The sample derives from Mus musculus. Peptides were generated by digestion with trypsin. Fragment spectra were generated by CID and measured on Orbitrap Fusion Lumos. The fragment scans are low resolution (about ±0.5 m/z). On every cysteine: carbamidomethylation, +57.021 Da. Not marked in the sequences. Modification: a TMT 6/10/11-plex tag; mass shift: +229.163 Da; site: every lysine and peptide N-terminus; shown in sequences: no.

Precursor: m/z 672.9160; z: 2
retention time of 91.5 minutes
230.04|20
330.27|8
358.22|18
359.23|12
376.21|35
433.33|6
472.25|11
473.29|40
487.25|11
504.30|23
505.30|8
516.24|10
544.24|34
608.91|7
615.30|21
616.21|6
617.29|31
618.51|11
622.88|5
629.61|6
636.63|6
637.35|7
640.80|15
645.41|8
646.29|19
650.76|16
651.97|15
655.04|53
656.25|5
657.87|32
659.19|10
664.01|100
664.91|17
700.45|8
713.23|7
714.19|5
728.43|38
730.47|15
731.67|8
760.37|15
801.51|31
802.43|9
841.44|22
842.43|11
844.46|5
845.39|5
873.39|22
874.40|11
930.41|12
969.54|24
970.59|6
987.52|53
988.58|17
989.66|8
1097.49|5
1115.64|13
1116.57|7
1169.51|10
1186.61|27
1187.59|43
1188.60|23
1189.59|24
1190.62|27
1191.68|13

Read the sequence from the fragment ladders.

The precursor m/z of 672.9160 at charge 2+ translates to a neutral mass of 1343.817 Da.

For the y series, read from the C-terminus and start from water plus a proton (19.018):
y1 376.21: +357.19 = K(+229.16)
y2 504.30: +128.09 = Q
y3 617.29: +112.99 = L/I
y4 730.47: +113.18 = L/I
y5 801.51: +71.04 = A
y6 930.41: +128.90 = E
y7 987.52: +57.11 = G
From the last y ion up to MH+: 357.30 = Q with the terminal +229.16

Here is the b series, read from the N-terminus and starting from a proton (1.007):
b1 358.22: +357.21 = Q with the terminal +229.16
b? 544.24: +186.02 = perhaps W, or A + D, or E + G, or S + V (order unknown)
b? 615.30: +71.06 = A
b? 728.43: +113.13 = L/I
b? 841.44: +113.01 = L/I
b? 969.54: +128.10 = Q
Remainder from the last b ion to MH+ minus water: 357.27 = K(+229.16)

For the matched peptide, QGEALLQK, the calculated mass is 1343.818 Da. The mass differences alone cannot distinguish L from I.

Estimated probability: 99%
Ion assignments:
- 330.27: a1
- 358.22: b1
- 376.21: y1
- 487.25: y2-NH3
- 504.30: y2
- 505.30: y2 isotope
- 516.24: a3
- 544.24: b3
- 615.30: b4
- 616.21: b4 isotope
- 617.29: y3
- 664.01: p-H2O++
- 728.43: b5
- 730.47: y4
- 731.67: y4 isotope
- 801.51: y5
- 802.43: y5 isotope
- 841.44: b6
- 842.43: b6 isotope
- 930.41: y6
- 969.54: b7
- 987.52: y7
- 988.58: y7 isotope